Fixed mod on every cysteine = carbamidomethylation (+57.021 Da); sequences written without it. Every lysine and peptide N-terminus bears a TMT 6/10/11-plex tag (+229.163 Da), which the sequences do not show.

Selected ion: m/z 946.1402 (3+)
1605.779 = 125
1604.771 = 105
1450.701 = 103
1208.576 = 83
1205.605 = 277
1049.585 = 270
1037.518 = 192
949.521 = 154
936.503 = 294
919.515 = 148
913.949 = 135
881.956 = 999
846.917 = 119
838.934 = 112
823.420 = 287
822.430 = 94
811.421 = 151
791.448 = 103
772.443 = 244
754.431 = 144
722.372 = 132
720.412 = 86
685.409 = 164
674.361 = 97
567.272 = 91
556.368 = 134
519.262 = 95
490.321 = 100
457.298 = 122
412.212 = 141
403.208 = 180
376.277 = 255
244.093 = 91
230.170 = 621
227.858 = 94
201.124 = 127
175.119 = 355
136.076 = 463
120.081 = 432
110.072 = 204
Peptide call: SAGYNTLLICGTDEYGTATENK
ID confidence: 90%
Other possibilities: none
Modifications: only the fixed ones
Formula: C116[13C]8H196N28[15N]2O43S
Calculated monoisotopic mass: 2835.4002 Da
Error: -0.5 ppm
Explained intensity: 34%
Bonds covered: 9 of 21
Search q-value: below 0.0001
From protein: Methionine--tRNA ligase, cytoplasmic (MetRS, A1ZBE9)
Location: 290-311
Organism: Drosophila melanogaster
Measured neutral mass: 2835.399 Da
Assigned peaks:
136.076	imm(Y)
230.170	cleaved tag
376.277	y1
490.321	y2
720.412	y4
722.372	b5
791.448	y5
823.420	b6
936.503	b7
949.521	y7
1049.585	b8

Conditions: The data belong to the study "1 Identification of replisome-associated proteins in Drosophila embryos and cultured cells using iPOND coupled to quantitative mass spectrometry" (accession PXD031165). Organism of origin: Drosophila melanogaster. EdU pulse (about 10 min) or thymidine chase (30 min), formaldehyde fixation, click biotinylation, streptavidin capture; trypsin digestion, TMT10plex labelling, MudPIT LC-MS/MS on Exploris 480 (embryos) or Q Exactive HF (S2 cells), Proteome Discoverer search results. The sample: extract: iPOND streptavidin pull-down of EdU-labelled nascent chromatin; multiplexed conditions: EdU pulse and thymidine chase replicates. Proteolysis: trypsin. Fragmentation used: HCD.